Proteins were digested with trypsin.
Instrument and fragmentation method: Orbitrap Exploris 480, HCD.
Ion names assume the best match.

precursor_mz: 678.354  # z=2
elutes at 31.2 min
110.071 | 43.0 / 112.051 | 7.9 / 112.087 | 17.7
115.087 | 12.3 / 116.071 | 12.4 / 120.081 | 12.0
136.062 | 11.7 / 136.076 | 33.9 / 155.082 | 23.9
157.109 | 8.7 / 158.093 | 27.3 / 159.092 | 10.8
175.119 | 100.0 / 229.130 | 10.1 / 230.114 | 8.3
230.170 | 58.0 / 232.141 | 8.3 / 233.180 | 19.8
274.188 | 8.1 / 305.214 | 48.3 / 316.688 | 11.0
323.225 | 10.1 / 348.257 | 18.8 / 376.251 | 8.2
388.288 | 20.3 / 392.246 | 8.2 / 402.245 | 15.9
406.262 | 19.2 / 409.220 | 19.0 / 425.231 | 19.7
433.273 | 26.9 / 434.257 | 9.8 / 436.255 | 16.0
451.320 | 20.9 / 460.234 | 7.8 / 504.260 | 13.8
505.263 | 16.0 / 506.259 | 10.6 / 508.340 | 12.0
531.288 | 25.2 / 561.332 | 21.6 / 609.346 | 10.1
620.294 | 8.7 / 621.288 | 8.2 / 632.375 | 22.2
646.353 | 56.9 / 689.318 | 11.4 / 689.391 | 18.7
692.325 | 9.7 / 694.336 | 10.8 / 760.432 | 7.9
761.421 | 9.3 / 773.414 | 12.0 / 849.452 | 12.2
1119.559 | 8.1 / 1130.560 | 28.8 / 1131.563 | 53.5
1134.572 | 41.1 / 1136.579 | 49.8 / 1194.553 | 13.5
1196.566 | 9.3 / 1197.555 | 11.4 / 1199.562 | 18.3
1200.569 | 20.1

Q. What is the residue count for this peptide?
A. 8 residues long.

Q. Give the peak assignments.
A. 175.119 y1; 646.353 parent-CH4SO^2+; 305.214 whole tag; 158.093 y1-NH3; 531.288 y4; 632.375 b3-CH4SO; 112.087 R-NH3 immonium; 436.255 b1; 402.245 y3; 773.414 y6; 761.421 b4-CH4SO; 157.109 y1-H2O; 274.188 y2

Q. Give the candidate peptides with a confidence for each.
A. [TMTpro]-MM[Oxidation]LEEQVR (probable); or [TMTpro]-M[Oxidation]MLEEQVR (unlikely)

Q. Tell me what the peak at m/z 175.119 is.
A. Ion y1 is the peak at m/z 175.119: the last residue (R), charge 1+.

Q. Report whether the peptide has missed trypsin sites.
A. Zero missed sites.

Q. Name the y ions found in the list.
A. y1, y2, y3, y4 and y6.